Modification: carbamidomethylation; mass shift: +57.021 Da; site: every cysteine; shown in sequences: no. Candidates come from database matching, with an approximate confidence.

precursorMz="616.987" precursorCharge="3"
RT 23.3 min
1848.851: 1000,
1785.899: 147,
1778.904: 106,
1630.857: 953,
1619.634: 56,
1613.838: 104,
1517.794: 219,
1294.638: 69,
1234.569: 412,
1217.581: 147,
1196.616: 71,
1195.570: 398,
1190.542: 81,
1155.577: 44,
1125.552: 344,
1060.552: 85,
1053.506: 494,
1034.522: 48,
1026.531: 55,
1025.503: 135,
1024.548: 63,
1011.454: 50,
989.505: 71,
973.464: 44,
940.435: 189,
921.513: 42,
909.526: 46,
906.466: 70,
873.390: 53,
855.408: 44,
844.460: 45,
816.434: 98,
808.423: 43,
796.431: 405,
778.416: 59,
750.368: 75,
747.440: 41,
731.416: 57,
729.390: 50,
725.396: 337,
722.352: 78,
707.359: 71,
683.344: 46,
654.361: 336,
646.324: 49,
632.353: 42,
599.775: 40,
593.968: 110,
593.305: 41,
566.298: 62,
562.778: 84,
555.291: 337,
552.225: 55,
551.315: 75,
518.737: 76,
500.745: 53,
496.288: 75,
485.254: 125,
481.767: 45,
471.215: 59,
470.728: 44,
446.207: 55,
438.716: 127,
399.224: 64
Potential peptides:
1. AM[Oxidation]LNIHEDIAAVAEAHK: 0.99
Modified residues: oxidation on M2
Share of listed intensity explained: 50%
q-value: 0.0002
Neutral mass: 1847.939 Da
Assigned peaks:
1848.851: 1000 ?,
1785.899: 147 ?,
1778.904: 106 ?,
1630.857: 953 y15,
1619.634: 56 ?,
1613.838: 104 y15-NH3,
1517.794: 219 y14,
1294.638: 69 b12,
1234.569: 412 ?,
1217.581: 147 ?,
1196.616: 71 ?,
1195.570: 398 b11,
1190.542: 81 ?,
1155.577: 44 ?,
1125.552: 344 ?,
1060.552: 85 b10-CH4SO,
1053.506: 494 b9,
1034.522: 48 ?,
1026.531: 55 ?,
1025.503: 135 ?,
1024.548: 63 y10,
1011.454: 50 ?,
989.505: 71 b9-CH4SO,
973.464: 44 ?,
940.435: 189 b8,
921.513: 42 ?,
909.526: 46 y9,
906.466: 70 ?,
873.390: 53 ?,
855.408: 44 ?,
844.460: 45 ?,
816.434: 98 ?,
808.423: 43 ?,
796.431: 405 y8,
778.416: 59 y8-H2O,
750.368: 75 ?,
747.440: 41 ?,
731.416: 57 ?,
729.390: 50 ?,
725.396: 337 y7,
722.352: 78 ?,
707.359: 71 ?,
683.344: 46 b13++,
654.361: 336 y6,
646.324: 49 ?,
632.353: 42 b6-CH4SO,
599.775: 40 ?,
593.968: 110 ?,
593.305: 41 y16+++,
566.298: 62 ?,
562.778: 84 b10++,
555.291: 337 y5,
552.225: 55 ?,
551.315: 75 ?,
518.737: 76 b9-NH3++,
500.745: 53 ?,
496.288: 75 ?,
485.254: 125 ?,
481.767: 45 ?,
471.215: 59 ?,
470.728: 44 ?,
446.207: 55 b4,
438.716: 127 ?,
399.224: 64 ?

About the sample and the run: The sample originates from Phytophthora nicotianae. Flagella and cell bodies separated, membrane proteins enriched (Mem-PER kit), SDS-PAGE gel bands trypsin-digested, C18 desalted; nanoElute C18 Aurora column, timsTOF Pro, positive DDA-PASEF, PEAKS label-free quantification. Experimental condition: material: zoospore flagella membrane fraction; time: zoospore stage; medium: V8 liquid medium, then 2% water agar for 7 days, zoospores released in water; extract: membrane-enriched (Mem-PER), SDS-PAGE gel band in-gel tryptic digest. Protease for the digest: trypsin. Acquired on timsTOF Pro.